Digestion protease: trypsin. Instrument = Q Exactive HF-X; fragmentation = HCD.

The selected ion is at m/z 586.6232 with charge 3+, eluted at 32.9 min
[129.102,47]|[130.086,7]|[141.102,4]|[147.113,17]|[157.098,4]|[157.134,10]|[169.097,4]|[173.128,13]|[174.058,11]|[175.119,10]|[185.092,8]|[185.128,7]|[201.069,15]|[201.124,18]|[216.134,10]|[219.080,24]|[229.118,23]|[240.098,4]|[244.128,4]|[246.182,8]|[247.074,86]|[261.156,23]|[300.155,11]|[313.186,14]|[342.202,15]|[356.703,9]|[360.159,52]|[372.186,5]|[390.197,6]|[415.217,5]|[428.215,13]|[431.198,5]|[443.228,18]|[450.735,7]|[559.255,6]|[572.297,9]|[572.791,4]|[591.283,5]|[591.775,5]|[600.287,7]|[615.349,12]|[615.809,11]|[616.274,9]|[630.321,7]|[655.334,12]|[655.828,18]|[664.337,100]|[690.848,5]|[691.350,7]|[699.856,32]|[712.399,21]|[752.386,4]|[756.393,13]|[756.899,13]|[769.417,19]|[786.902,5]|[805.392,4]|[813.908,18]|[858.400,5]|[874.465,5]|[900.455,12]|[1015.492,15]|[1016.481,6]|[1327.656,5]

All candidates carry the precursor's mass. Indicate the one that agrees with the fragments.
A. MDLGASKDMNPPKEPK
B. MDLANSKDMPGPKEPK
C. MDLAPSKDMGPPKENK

C: MDLAPSKDMGPPKENK.

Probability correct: 99%
Peak identities: 129.102 y1-H2O, 130.086 y1-NH3, 141.102 int AP-CO, 147.113 y1, 157.098 int PS-CO, 157.134 int LA-CO, 169.097 int AP, 185.092 int PS, 185.128 int LA, 201.124 int DL-CO, 216.134 int SK, 219.080 a2, 229.118 int DL, 244.128 y2-NH3, 247.074 b2, 261.156 y2, 300.155 int DLA, 313.186 int PSK, 356.703 y6²⁺, 360.159 b3, 372.186 b7²⁺, 390.197 y3, 428.215 int PSKD, 431.198 b4, 450.735 y8²⁺, 559.255 int PSKDM, 572.297 y10²⁺, 615.349 y5, 615.809 y11²⁺, 616.274 int PSKDMG, 655.334 y12-H2O²⁺, 655.828 y12-NH3²⁺, 664.337 y12²⁺, 690.848 y13-H2O²⁺, 691.350 y13-NH3²⁺, 699.856 y13²⁺, 712.399 y6, 752.386 y7-NH3, 756.393 y14²⁺, 756.899 y14²⁺ iso1, 769.417 y7, 805.392 y15-NH3²⁺, 813.908 y15²⁺, 858.400 b8, 900.455 y8, 1015.492 y9, 1327.656 y12